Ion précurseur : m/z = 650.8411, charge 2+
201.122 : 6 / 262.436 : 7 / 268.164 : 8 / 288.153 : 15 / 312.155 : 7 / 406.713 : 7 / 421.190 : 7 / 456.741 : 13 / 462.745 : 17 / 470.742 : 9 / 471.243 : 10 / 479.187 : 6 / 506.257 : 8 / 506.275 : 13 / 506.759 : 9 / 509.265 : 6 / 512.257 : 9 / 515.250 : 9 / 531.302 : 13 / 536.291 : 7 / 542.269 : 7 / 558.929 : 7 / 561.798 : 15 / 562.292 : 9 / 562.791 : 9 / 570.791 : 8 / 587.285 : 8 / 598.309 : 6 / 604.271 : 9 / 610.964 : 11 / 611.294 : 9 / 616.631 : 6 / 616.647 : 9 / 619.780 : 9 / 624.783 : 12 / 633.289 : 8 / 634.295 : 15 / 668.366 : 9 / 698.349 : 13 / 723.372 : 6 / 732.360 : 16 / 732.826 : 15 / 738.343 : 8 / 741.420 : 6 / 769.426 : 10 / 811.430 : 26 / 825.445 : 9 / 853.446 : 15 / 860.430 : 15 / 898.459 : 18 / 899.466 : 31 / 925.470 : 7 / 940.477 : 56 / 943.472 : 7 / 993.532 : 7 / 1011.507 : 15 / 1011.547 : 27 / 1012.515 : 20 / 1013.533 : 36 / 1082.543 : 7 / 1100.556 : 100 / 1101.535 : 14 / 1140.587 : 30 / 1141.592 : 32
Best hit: TVSPDRLELEAA [99%]
Theoretical neutral mass: 1299.6670 Da
Matched intensity: 40%
Cleavages seen: 6 of 11
From protein: Importin subunit beta-1 (KPNB1, Q14974)
Taxon: Homo sapiens
Observed mass: 1299.668 Da
Cleavage: one end was not made by the enzyme
Residues the ladder does not order: T1-V2, P4-L7
Explained peaks: 201.122 = b2 | 288.153 = b3 | 506.275 = b9 2+ | 542.269 = y10-NH3 2+ | 561.798 = b10-H2O 2+ | 562.292 = b10-NH3 2+ | 562.791 = b10-NH3 2+ isotope | 570.791 = b10 2+ | 741.420 = a7 | 769.426 = b7 | 898.459 = b8 | 993.532 = b9-H2O | 1011.547 = b9 | 1013.533 = y9 | 1082.543 = y10-H2O | 1100.556 = y10 | 1140.587 = b10 | 1141.592 = b10 isotope

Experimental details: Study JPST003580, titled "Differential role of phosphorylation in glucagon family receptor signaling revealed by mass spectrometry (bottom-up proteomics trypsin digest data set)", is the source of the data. Biological source: Homo sapiens. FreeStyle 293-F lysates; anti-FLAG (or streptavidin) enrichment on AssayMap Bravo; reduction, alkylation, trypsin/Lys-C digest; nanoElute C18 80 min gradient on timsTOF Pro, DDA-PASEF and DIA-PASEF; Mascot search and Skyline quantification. The sample: strain: FreeStyle 293-F; material: cells; treatment: vehicle (DMSO); time: 10 min. For digestion, trypsin was used.